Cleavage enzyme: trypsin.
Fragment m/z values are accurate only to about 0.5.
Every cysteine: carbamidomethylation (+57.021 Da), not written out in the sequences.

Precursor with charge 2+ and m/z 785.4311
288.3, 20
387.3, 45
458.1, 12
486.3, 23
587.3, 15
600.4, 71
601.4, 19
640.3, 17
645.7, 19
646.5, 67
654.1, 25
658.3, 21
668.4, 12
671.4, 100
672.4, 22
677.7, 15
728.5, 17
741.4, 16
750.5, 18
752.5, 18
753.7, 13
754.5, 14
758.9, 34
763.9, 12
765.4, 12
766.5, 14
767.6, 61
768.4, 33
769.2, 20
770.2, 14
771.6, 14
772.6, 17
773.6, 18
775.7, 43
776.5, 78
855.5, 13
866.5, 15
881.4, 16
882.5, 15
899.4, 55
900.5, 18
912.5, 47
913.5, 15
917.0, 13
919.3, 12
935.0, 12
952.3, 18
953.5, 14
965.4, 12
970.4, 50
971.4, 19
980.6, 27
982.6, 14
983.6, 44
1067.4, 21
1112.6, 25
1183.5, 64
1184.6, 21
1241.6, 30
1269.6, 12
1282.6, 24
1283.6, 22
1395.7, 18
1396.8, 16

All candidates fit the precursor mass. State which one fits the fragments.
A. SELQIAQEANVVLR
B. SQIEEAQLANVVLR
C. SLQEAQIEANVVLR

B (SQIEEAQLANVVLR).

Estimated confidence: 0.99
Fragment matches:
288.3 y2
387.3 y3
458.1 b4
486.3 y4
587.3 b5
600.4 y5
601.4 y5 iso1
640.3 b6-H2O
658.3 b6
671.4 y6
672.4 y6 iso1
776.5 p-H2O++
881.4 b8-H2O
899.4 b8
900.5 b8 iso1
912.5 y8
913.5 y8 iso1
952.3 b9-H2O
953.5 b9-H2O iso1
970.4 b9
971.4 b9 iso1
983.6 y9
1067.4 b10-NH3
1112.6 y10
1183.5 b11
1184.6 b11 iso1
1241.6 y11
1282.6 b12
1283.6 b12 iso1
1395.7 b13
1396.8 b13 iso1